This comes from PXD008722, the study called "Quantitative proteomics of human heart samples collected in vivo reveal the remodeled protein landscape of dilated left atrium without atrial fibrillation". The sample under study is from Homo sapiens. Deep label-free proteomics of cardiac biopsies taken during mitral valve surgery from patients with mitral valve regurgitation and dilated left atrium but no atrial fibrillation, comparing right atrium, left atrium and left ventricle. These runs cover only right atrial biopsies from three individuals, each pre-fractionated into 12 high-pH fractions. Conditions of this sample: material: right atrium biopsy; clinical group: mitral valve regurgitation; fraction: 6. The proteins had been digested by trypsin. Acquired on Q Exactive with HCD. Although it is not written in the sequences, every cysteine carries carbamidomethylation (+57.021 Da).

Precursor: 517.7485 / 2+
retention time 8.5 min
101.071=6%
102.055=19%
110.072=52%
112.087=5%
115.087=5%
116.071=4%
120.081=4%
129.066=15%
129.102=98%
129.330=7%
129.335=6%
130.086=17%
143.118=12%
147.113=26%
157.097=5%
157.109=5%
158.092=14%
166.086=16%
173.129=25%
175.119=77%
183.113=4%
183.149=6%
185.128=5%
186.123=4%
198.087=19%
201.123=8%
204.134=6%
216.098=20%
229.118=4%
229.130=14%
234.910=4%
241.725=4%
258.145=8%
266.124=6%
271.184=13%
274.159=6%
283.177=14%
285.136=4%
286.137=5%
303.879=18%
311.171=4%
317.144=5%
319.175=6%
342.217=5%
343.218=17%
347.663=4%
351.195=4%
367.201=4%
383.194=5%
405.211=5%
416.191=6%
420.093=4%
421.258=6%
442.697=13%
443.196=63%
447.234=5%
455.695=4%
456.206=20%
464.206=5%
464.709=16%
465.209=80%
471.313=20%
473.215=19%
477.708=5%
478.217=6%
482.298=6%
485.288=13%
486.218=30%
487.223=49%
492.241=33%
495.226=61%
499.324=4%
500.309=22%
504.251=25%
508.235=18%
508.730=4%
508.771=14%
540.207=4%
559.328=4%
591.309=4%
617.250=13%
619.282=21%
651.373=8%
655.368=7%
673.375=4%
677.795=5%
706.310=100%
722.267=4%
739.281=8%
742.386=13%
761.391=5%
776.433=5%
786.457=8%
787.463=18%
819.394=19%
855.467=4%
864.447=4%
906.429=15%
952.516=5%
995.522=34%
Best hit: GASLSN(deam)GQGSR
Confidence: 0.99
Not ruled out: none
Modified residues: deamidation on N6; Molecular formula: C39H67N15O18; Calculated monoisotopic mass: 1033.4789 Da; Bond coverage: 8 of 10; Protein: Cytoplasmic protein NCK2 (NCK2, O43639); Location: 185-195; Taxon: Homo sapiens; Neutral mass: 1033.482 Da; Order not shown by the fragments: G1-A2, G9-S10
Fragment assignments: 175.119 [y1] | 319.175 [y3] | 447.234 [y4] | 504.251 [y5] | 619.282 [y6] | 706.310 [y7] | 819.394 [y8] | 906.429 [y9] | 129.066 [b2] | 216.098 [b3] | 157.109 [y1-H2O] | 158.092 [y1-NH3] | 487.223 [y5-NH3] | 198.087 [b3-H2O] | 311.171 [b4-H2O] | 101.071 [a2] | 112.087 [immonium R-NH3]